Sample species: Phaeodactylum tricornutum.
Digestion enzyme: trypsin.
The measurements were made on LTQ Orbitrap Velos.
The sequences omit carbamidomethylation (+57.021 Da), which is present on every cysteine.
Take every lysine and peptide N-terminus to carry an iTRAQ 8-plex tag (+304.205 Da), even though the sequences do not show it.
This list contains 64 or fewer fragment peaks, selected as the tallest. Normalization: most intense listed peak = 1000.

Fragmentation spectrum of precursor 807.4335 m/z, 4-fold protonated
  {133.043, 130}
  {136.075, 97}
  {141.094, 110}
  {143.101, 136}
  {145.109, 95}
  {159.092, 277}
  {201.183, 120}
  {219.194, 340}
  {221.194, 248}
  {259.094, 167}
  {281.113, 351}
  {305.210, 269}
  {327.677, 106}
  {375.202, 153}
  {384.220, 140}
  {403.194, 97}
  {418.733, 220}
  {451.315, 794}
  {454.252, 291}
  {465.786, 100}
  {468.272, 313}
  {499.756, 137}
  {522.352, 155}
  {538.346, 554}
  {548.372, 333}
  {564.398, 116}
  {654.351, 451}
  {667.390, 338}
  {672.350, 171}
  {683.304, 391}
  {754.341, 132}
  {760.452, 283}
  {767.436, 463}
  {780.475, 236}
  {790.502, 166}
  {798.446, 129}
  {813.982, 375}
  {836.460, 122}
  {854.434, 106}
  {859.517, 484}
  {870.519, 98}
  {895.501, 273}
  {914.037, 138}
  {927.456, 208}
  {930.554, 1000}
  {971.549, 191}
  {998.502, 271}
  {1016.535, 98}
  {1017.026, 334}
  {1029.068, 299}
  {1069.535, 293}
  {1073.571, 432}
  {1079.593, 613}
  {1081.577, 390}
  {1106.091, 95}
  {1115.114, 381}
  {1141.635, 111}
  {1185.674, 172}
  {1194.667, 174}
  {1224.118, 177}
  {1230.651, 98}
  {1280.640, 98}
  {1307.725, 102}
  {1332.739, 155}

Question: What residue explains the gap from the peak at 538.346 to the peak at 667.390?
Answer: The difference is 129.044, which corresponds to glutamate (E), residue mass 129.043.

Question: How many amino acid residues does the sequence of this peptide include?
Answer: Peptide length = 19 residues.

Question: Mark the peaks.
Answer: 451.315 is y1, 538.346 is y2, 667.390 is y3, 780.475 is y4, 895.501 is y5, 1081.577 is y6, 1194.667 is y7, 813.982 is y8++, 870.519 is y9++, 914.037 is y10++, 971.549 is y11++, 1029.068 is y12++, 1079.593 is y13++, 1115.114 is y14++, 1230.651 is y16++, 468.272 is b1, 654.351 is b2, 767.436 is b3, 927.456 is b4, 998.502 is b5, 1069.535 is b6, 1017.026 is b12++, 1073.571 is b13++, 1224.118 is b15++, 1106.091 is y14-H2O++, 1141.635 is y15-H2O++, 133.043 is Imm-C(cam), 136.075 is Imm-Y, 159.092 is Imm-W, 305.210 is tag ion

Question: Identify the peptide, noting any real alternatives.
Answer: YWLCAATDDSIKIWDLESK - firm